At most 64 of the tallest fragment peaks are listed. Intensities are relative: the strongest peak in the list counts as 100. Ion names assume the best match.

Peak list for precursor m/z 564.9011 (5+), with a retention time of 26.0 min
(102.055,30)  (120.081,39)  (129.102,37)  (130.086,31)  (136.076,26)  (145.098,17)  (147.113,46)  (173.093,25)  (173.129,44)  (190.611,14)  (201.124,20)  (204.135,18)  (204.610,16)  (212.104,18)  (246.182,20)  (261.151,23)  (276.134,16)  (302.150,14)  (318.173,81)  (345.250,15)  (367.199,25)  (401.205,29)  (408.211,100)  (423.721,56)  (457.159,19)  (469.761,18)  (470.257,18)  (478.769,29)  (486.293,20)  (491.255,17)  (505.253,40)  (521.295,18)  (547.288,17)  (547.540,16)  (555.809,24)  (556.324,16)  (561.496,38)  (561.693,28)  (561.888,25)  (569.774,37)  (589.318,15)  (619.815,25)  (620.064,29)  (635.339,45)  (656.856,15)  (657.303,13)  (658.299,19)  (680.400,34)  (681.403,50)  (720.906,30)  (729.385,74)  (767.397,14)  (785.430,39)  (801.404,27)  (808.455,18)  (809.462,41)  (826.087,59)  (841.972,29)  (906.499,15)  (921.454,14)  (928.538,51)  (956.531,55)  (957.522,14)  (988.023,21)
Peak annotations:
ion	m/z
y1 +K	147.113
y2 +V	246.182
y3 +V	345.250
y3++	173.129
y5 +ED	589.318
y7 +PD	801.404
y7++	401.205
y11++	656.856
y12++ +K	720.906
y13++ +E	785.430
y14++ +L	841.972
y15++ +E	906.499
y16++ +Y	988.023
y18+++ +PN	729.385
y19+++ +N	767.397
b3 +RNH	408.211
b3++	204.610
b4 +L	521.295
b4++	261.151
b5 +N	635.339
b5++	318.173
b7++ +PN	423.721
b8++ +Y	505.253
b9++ +E	569.774
b20+++	826.087
y1-H2O	129.102
y1-NH3	130.086
parent-NH3^5	561.496
NP internal	212.104
PDED internal	457.159
imm E	102.055
imm Y	136.076
parent-NH3^5 iso1	561.693
Suggested sequence: RNHLNPNYELEKLREIPDEDVVK - 0.99
Molecular formula: C123H198N36O40
Calculated monoisotopic mass: 2819.4566 Da
Mass error: +4.4 ppm
Explained intensity: 60%
Cleavages seen: 14 of 22
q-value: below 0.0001
Species: Methanococcus maripaludis
Order not shown by the fragments: R1-H3, P6-N7, L13-I16, P17-D18, E19-D20

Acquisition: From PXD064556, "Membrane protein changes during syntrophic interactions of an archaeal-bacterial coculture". Organisms in this study: Nitratidesulfovibrio vulgaris str. Hildenborough and Methanococcus maripaludis S2. Sample conditions: treatment: monoculture; material: whole cells; medium: CCMA medium, anaerobic, 37 °C; time: stationary phase. Protease used: trypsin. Which instrument and fragmentation? Orbitrap Exploris 480 and HCD.